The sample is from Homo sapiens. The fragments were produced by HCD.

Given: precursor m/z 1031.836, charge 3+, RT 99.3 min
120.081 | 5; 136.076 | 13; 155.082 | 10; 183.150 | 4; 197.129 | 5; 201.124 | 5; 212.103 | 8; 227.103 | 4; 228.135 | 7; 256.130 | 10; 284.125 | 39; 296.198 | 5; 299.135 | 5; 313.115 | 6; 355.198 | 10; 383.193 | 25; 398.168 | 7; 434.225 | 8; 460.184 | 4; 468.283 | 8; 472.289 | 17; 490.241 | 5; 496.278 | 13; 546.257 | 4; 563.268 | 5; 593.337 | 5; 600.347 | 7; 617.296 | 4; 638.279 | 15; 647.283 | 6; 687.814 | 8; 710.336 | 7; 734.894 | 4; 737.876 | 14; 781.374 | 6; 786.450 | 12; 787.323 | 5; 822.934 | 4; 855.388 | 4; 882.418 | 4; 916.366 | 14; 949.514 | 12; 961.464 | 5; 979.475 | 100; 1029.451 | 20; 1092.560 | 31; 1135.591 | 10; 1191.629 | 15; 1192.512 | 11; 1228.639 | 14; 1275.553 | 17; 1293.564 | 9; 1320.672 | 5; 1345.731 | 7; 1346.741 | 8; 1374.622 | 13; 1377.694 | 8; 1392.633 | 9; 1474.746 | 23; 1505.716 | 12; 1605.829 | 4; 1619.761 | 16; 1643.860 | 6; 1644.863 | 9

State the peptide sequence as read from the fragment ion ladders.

In neutral form, the 3+ precursor at m/z 1031.836 has a mass of 3092.486 Da.

y series, reading in from the C-terminus, initial value water plus a proton (19.018):
y ion 434.225: +415.207 = a gap that this step does not resolve
y ion 563.268: +129.043 = E
y ion 710.336: +147.068 = F
y ion 781.374: +71.038 = A
y ion 882.418: +101.044 = T
y ion 979.475: +97.057 = P
y ion 1092.560: +113.085 = L/I
y ion 1191.629: +99.069 = V
y ion 1320.672: +129.043 = E
y ion 1377.694: +57.022 = G
y ion 1474.746: +97.052 = P
Last y ion to whole peptide (MH+): 1618.75 = a gap that this step does not resolve

b ions: N-terminus first, starting mass one proton (1.007):
b ion 787.323: +786.316 = a gap that this step does not resolve
b ion 916.366: +129.043 = E
b ion 1029.451: +113.085 = L/I
b ion 1192.512: +163.061 = Y
b ion 1293.564: +101.052 = T
b ion 1392.633: +99.069 = V
b ion 1505.716: +113.083 = L/I
b ion 1619.761: +114.045 = N

Putting the steps together: {786.316}ELYTVLNPGEVLPTAFE{415.207}. This is not a full sequence. Each L may be isoleucine.

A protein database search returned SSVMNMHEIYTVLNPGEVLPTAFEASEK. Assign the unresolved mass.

786.316 = SSVMNMH (calculated 786.315)
415.207 = ASEK (calculated 415.207)
The whole peptide comes to 3092.483 Da, against 3092.486 measured.

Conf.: 0.99
Ion assignments: {"imm F": 120.081, "imm Y": 136.076, "int(PG)": 155.082, "int(TV)": 201.124, "int(NP)": 212.103, "int(LN)": 228.135, "b3-H2O": 256.130, "int(PGE)": 284.125, "int(PGEV)": 383.193, "int(NPGE)": 398.168, "y4": 434.225, "y9(2+)": 490.241, "int(PGEVL)": 496.278, "int(PTAFE)": 546.257, "y5": 563.268, "int(PTAFEA)": 617.296, "b11-H2O(2+)": 638.279, "b11(2+)": 647.283, "b12-H2O(2+)": 687.814, "y6": 710.336, "y14(2+)": 737.876, "y7": 781.374, "b7": 787.323, "y8": 882.418, "b8": 916.366, "y9-H2O": 961.464, "y9": 979.475, "b9": 1029.451, "y10": 1092.560, "y11": 1191.629, "b10": 1192.512, "b11-H2O": 1275.553, "b11": 1293.564, "y12": 1320.672, "b12-H2O": 1374.622, "y13": 1377.694, "b12": 1392.633, "y14": 1474.746, "b13": 1505.716, "b14": 1619.761}
Likely co-fragmented peptide: NDTFYLTPEPVVAPNSPIWYSVQPISR (3+), giving y4 472.289, y5 600.347, y7 786.450, b7 855.388, y8 949.514, y9 1135.591, y11 1345.731, y14 1643.860